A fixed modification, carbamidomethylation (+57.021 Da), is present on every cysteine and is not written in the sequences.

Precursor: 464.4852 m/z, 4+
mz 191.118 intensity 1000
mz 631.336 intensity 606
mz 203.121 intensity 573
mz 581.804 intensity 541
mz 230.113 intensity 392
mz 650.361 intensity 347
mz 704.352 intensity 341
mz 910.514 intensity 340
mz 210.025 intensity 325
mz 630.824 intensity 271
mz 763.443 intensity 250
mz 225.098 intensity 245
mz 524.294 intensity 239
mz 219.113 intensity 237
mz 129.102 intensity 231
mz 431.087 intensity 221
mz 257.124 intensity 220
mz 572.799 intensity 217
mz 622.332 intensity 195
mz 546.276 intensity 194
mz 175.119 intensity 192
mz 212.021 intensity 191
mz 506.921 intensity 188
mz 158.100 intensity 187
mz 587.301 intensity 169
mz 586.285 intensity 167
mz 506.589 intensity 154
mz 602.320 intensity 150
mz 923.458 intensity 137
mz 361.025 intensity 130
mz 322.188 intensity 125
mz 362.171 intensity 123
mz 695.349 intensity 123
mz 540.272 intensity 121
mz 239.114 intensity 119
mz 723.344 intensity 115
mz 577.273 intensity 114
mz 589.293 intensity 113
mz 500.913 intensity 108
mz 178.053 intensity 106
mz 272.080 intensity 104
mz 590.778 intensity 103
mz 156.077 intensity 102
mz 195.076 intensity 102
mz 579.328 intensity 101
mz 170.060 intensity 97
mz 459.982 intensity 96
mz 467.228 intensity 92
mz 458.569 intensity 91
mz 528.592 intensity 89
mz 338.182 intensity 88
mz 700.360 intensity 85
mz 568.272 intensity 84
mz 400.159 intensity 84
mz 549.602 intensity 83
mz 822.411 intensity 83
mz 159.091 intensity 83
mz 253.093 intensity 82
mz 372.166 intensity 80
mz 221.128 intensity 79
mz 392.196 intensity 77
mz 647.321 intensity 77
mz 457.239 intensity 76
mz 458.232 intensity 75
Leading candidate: AFTQFSHLTVHESIHT
Match confidence: 99%
Formula: C84H123N23O25 | Monoisotopic mass: 1853.9060 Da | Precursor mass error: +3.0 ppm | Matched intensity: 33% | Cleavages seen: 10 of 15 | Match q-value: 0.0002 | Protein match: Zinc finger protein 195 (ZNF195, O14628) | Position in protein: 614-629 | Protein's organism: Homo sapiens | Neutral mass: 1853.912 Da
Peak labels: a2+ at 191.118; y12++ at 704.352; y11++ at 630.824; b2+ at 219.113; y2+ at 257.124; y14+++ at 546.276; y10++ at 587.301; y5+ at 586.285; y8+ at 923.458; y6++ at 362.171; y12-H2O++ at 695.349; y2-H2O+ at 239.114; y6+ at 723.344; b5-H2O+ at 577.273; prec-H2O++++ at 459.982; int(TVHE) at 467.228; int(SHL) at 338.182; y5-H2O+ at 568.272; y7+ at 822.411; int(FSH) at 372.166; y4+ at 457.239

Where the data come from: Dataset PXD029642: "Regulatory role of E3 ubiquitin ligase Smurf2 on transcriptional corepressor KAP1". The biological source of the sample is Homo sapiens. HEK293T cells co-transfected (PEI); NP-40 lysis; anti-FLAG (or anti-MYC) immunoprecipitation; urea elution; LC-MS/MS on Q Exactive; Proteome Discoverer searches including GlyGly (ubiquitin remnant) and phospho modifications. Recorded for this sample: strain: HEK293T; material: cells; genotype: FLAG-KAP1 overexpression. For digestion, trypsin was used. Peptides were fragmented with HCD and the spectra were recorded on Q Exactive.